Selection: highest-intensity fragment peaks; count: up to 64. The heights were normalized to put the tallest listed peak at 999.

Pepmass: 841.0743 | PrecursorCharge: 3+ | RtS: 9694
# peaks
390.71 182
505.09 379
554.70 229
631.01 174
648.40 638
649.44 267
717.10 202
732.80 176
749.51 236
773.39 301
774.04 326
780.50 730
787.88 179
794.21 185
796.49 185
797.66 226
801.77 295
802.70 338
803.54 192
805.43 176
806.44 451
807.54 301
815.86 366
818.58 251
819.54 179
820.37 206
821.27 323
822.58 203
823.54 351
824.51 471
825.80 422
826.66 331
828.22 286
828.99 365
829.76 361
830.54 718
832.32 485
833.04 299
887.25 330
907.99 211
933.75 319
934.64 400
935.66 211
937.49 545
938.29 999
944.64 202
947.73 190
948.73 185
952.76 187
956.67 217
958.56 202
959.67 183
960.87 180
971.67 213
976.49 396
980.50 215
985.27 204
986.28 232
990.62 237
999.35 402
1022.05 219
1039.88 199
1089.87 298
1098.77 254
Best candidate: (+229.16)-NYLDAQYYGDIGIGTPPQC(+57.02)F
Estimated confidence: 80%
Observed mass: 2520.201 Da
Fragment annotation:
648.40	y5
749.51	y6
806.44	y7
976.49	y9
934.64	b6
717.10	b10(2+)
773.39	b11(2+)
887.25	b14(2+)
937.49	b15(2+)
986.28	b16(2+)
1098.77	b18(2+)
958.56	y9-H2O
649.44	y5 iso1
807.54	y7 iso1
935.66	b6 iso1

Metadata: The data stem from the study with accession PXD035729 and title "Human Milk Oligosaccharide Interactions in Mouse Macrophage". Biological source: Mus musculus. Recorded for this sample: strain: RAW 264.7; material: macrophage cells; extract: streptavidin enrichment of probe-crosslinked proteins. The peptides result from digestion with trypsin. The fragmentation method was CID. Expect fragment mass errors of up to 0.5 m/z.